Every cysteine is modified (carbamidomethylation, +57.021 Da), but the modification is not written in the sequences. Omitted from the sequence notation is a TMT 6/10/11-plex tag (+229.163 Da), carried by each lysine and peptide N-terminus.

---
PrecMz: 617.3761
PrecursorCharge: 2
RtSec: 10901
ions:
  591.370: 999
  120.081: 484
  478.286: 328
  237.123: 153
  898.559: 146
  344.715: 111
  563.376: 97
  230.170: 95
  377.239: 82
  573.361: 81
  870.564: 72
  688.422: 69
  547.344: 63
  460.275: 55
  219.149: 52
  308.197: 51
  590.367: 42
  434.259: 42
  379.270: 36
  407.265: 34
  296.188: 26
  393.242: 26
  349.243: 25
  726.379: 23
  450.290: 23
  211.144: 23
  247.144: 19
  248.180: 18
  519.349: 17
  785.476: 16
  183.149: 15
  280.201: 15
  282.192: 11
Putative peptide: FTLPPLVFA
Probability correct: 99%
Lower-ranked matches: none in contention
Mods: only the fixed ones
Chemical formula: C60[13C]4H97N10[15N]O13
Error: +0.4 ppm
Share of listed intensity explained: 87%
Bond coverage: 7 of 8
Protein match: Vacuolar protein sorting-associated protein 35 (VPS35, Q96QK1)
Protein positions: 527-535
Taxon: Homo sapiens
Precursor neutral mass: 1232.738 Da
Cleavage: one end was not made by the enzyme
Residues the ladder does not order: F8-A9
Annotation:
120.08: Imm-F
183.15: int LP-CO
211.14: int LP
219.15: int VF-CO
230.17: tag ion
237.12: y_2
247.14: int VF
308.20: int LPP
349.24: a_1
377.24: b_1
407.27: int PPLV
450.29: a_2
460.28: b_2-H2O
478.29: b_2
563.38: a_3
573.36: b_3-H2O
591.37: b_3
688.42: b_4
785.48: b_5
870.56: a_6
898.56: b_6

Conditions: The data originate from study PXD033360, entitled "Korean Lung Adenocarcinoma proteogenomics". Source organism: Homo sapiens. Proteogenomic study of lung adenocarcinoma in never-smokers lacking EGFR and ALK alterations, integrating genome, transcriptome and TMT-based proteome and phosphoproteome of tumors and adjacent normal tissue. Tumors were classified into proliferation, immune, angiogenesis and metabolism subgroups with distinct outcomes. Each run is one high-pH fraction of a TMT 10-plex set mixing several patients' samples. The sample: material: lung tissue; clinical group: never-smoker lung adenocarcinoma without EGFR or ALK alteration; extract: tryptic peptides, high-pH reversed-phase fraction, global proteome; fraction: 7. Cleavage enzyme: trypsin. Peptides were fragmented with HCD and the spectra were recorded on Q Exactive.